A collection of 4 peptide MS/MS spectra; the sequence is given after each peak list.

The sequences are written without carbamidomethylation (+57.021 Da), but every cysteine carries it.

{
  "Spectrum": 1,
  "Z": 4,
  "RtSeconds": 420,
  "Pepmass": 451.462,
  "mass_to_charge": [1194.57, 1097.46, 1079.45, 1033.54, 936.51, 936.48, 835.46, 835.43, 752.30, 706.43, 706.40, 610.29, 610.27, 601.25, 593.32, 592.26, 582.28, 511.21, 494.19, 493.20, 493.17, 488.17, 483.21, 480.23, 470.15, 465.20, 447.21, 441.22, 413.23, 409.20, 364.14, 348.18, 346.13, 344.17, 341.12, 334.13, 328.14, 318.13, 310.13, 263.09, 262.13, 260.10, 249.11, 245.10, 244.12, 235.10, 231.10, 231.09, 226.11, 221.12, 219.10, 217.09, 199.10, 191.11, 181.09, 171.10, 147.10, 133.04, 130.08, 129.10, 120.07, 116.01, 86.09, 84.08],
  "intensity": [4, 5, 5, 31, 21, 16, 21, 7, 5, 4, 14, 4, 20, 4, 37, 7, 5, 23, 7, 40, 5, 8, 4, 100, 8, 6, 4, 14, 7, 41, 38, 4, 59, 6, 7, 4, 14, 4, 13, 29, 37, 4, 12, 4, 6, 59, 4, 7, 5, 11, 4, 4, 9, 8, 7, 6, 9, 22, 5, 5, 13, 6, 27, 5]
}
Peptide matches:
1. DFTFVCPTEIIAFDK (confidence 99%)
Assignments:
ion	m/z
L/I immonium	86.09
precursor-NH3++++	447.21
b4	511.21
y5	593.32
b5	610.29
y6	706.43
b6-H2O	752.30
y14-H2O++	835.43
y7	835.46
y8	936.51
y9	1033.54
b9-H2O	1079.45
b9	1097.46

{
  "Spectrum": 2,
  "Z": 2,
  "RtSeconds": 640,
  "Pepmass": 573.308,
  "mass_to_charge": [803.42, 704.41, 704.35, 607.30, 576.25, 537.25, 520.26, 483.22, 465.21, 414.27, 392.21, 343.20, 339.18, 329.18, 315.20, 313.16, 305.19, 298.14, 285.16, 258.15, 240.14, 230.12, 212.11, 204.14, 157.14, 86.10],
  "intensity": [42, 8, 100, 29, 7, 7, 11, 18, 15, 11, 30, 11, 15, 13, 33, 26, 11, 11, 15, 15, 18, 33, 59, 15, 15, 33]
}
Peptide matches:
1. ASAIVPSGASTGK (confidence 90%)
Assignments:
ion	m/z
y2	204.14
b3-H2O	212.11
a4	315.20
b4	343.20
y4	392.21
y7	607.30
y8	704.35
y9	803.42

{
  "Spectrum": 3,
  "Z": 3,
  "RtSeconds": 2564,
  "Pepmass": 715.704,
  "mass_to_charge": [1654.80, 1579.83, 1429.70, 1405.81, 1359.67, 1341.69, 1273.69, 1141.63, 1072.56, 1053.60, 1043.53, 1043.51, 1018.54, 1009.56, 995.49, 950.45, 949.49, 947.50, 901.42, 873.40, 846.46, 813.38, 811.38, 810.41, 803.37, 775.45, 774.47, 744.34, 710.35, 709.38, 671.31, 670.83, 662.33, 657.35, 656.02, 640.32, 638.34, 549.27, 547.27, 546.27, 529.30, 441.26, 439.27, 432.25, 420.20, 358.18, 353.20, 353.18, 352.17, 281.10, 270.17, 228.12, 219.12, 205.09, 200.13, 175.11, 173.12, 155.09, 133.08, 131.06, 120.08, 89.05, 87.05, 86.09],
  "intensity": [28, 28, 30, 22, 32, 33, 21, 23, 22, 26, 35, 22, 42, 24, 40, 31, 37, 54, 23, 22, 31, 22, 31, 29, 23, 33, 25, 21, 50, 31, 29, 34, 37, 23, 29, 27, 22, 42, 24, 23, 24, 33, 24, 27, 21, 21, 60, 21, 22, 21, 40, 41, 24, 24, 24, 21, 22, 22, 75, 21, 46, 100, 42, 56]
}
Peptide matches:
1. NIEEGGSLTIIATALIETGSR (confidence 90%)
Assignments:
ion	m/z
y5	549.27
y7	775.45
y8	846.46
b9	901.42
y9	947.50
y10	1018.54
b16-NH3	1579.83

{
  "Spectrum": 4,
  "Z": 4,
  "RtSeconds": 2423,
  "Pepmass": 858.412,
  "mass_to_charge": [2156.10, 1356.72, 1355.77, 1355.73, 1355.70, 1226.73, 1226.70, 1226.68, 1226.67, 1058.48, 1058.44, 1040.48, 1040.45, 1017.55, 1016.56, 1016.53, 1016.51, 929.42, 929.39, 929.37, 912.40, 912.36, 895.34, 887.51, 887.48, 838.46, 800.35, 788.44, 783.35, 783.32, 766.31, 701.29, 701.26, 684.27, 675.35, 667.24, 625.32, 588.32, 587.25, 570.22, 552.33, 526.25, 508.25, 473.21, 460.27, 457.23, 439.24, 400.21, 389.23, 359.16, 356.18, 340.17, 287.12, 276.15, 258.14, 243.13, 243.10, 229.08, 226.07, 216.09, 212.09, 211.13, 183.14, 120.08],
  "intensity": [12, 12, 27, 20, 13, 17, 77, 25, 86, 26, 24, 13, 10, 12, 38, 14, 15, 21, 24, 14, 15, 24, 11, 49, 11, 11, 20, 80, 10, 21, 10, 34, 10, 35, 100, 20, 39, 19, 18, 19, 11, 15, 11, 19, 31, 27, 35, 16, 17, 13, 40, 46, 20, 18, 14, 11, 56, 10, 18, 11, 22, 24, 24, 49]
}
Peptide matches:
1. NQLTSVGDEGGFAPNFNNNVEPLEVISQAIEK (confidence 90%)
Assignments:
ion	m/z
int SVGD	359.16
y3	389.23
int ISQA	400.21
y4	460.27
b5-H2O	526.25
int PLEVI	552.33
int PNFNN	587.25
y5	588.32
b6-H2O	625.32
y6	675.35
y7	788.44
y8	887.51
y9	1016.56
b11-H2O	1040.45
b11	1058.48
y11	1226.70
y12	1355.73

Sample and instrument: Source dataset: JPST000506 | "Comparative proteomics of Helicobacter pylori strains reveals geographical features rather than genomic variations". Digestion was done with trypsin.